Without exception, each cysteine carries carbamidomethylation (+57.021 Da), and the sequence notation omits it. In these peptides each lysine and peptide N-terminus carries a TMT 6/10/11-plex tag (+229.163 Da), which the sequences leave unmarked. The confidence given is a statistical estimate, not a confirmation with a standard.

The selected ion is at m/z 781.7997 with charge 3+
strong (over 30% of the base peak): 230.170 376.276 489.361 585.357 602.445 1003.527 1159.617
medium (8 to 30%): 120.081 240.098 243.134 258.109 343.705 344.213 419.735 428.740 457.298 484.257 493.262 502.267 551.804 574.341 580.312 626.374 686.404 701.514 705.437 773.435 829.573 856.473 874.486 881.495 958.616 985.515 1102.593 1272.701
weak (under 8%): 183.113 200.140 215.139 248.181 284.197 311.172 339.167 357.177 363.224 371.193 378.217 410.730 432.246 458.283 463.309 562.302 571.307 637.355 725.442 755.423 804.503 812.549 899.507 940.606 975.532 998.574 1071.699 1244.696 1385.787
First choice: NLQTSTEVGLIEQVLLK - confident, 99%
Calculated mass: 2342.3827 Da
Mass error: -2.3 ppm
Share of listed intensity explained: 75%
Cleavages seen: 16 of 16
From protein: Neurobeachin (NBEA, Q8NFP9)
Protein positions: 150-166
Taxon: Homo sapiens
Measured neutral mass: 2342.377 Da
Ion assignments:
y(1)	376.276
y(2)	489.361
y(3)	602.445
y(4)	701.514
y(5)	829.573
y(6)	958.616
y(7)	1071.699
b(1)	344.213
b(2)	457.298
b(3)	585.357
b(4)	686.404
b(5)	773.435
b(6)	874.486
b(7)	1003.527
b(8)	1102.593
b(9)	1159.617
b(10)	1272.701
b(11)	1385.787
y(5)-17	812.549
y(6)-18	940.606
b(5)-18	755.423
b(6)-18	856.473
b(7)-18	985.515
a(7)	975.532
int. IE-28	215.139
int. EQ-18	240.098
int. IE	243.134
int. EQ	258.109
int. GLI	284.197
int. EQV-18	339.167
int. EQV	357.177
int. IEQ	371.193
intact tag	230.170

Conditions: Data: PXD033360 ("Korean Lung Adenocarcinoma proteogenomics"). The sample analysed here came from Homo sapiens. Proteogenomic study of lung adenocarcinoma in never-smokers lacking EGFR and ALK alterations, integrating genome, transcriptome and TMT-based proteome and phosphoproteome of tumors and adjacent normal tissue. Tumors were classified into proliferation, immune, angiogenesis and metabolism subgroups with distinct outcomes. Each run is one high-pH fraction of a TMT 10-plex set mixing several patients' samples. Experimental condition: material: lung tissue; clinical group: never-smoker lung adenocarcinoma without EGFR or ALK alteration; extract: tryptic peptides, high-pH reversed-phase fraction, global proteome; fraction: 7. Proteolysis was carried out with trypsin. How were the spectra acquired? On Q Exactive, using HCD.